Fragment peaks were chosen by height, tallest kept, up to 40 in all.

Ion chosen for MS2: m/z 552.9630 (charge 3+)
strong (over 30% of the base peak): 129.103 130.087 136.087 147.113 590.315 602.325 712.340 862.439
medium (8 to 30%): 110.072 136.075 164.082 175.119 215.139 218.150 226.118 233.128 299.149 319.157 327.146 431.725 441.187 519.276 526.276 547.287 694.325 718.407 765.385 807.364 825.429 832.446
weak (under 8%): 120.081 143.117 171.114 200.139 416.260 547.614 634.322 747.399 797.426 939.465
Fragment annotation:
immonium H	110.072
y1-H2O	129.103
y1-NH3	130.087
immonium Y	136.075
a1	136.087
int(GL-CO)	143.117
y1	147.113
b1	164.082
int(GL)	171.114
y2-H2O	200.139
int(LT)	215.139
y2	218.150
a2	299.149
b6-H2O^2	319.157
b2	327.146
b4	441.187
y5	519.276
p-NH3^3	547.287
y6	590.315
b12^2	634.322
b7-H2O	694.325
b7	712.340
y7	718.407
y15^2	747.399
a8	797.426
b8	825.429
y8	832.446
b9	939.465
Plausible peptides:
1) (+26)-HYGGLTGLNKAETAAK - 0.85
2) something else - 0.15
Modifications: an acetaldehyde adduct on the N-terminus
Matched intensity: 74%
Bond coverage: 11 of 15
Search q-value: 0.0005
Order taken from the database: L5-G7, T13-A14

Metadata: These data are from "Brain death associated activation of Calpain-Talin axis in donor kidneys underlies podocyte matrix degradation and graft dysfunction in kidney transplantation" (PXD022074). The sample under study is from Homo sapiens. Sample conditions: run type: fraction series; material: kidney cortex biopsy, pooled; fraction: gel slice 18. Digested with trypsin. Run on Q Exactive HF.